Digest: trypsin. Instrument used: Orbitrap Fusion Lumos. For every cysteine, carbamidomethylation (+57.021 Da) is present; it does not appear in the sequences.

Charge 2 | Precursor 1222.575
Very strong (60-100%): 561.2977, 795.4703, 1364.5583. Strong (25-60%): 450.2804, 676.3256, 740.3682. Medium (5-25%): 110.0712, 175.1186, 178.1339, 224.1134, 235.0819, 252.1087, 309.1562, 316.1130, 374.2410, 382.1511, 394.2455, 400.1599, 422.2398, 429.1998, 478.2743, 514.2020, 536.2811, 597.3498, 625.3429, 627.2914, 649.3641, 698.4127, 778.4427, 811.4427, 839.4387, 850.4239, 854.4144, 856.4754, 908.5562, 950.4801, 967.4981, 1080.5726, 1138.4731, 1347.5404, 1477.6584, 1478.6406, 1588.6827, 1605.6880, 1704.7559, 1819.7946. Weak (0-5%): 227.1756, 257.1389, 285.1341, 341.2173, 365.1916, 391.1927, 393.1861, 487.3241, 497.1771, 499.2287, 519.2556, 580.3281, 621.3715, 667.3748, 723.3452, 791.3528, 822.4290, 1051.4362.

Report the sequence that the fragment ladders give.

The precursor has m/z 1222.575 and charge 2+, which gives a neutral mass of 2443.135 Da.

Start at 19.018 (water plus a proton) and follow the y series from the C-terminus:
y1 175.1186: +156.1008 = R
y3 391.1927: +216.0741 = possibly D + T, or E + S (order not shown)
y5 561.2977: +170.1050 = possibly A + V, or G + L/I (order not shown)
y6 676.3256: +115.0279 = D
y7 791.3528: +115.0272 = D
y9 1051.4362: +260.0834 = possibly E + M (order not shown)
y10 1138.4731: +87.0369 = S
y12 1364.5583: +226.0852 = possibly E + P (order not shown)
y13 1477.6584: +113.1001 = L/I
y? 1819.7946: +342.1362 = residues not identified by this step
Intact peptide (MH+) less the final y ion: 624.35 = residues not identified by this step

The b-ion series, read from the N-terminus, with a start of 1.007 (one proton):
b2 227.1756: +226.1683 = a gap consistent with L/I + L/I
b3 341.2173: +114.0417 = N
b4 478.2743: +137.0570 = H
b5 625.3429: +147.0686 = F
b6 740.3682: +115.0253 = D
b7 839.4387: +99.0705 = V
b8 967.4981: +128.0594 = Q
b9 1080.5726: +113.0745 = L/I

So far the sequence reads <gap 226.1683>NHFDVQL<gap 226.0852>S<gap 260.0834>DD<gap 170.1050><gap 216.0741>R, with masses in place of the unread parts. Mass does not tell L from I, so L stands for either.

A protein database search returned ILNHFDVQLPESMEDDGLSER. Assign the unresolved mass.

- IL: calculated 226.168, observed 226.1683
- PE: calculated 226.095, observed 226.0852
- ME: calculated 260.083, observed 260.0834
- GL: calculated 170.106, observed 170.1050
- SE: calculated 216.075, observed 216.0741
Calculated mass 2443.133 Da; observed 2443.135 Da.

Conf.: 0.99
Peaks accounted for: y1 at 175.1186, y3 at 391.1927, y5 at 561.2977, y6 at 676.3256, y7 at 791.3528, y9 at 1051.4362, y10 at 1138.4731, y12 at 1364.5583, y13 at 1477.6584, y14 at 1605.6880, y15 at 1704.7559, y16 at 1819.7946, b2 at 227.1756, b3 at 341.2173, b4 at 478.2743, b5 at 625.3429, b6 at 740.3682, b7 at 839.4387, b8 at 967.4981, b9 at 1080.5726, y12-17 at 1347.5404, y14-17 at 1588.6827, b6-17 at 723.3452, b8-17 at 950.4801, a4 at 450.2804, a5 at 597.3498, a7 at 811.4427, int NH-28 at 224.1134, int NH at 252.1087, int HF-28 at 257.1389, int HF at 285.1341, int LNH at 365.1916, int HFD at 400.1599, int HFDV at 499.2287, int NHFD at 514.2020, immonium H at 110.0712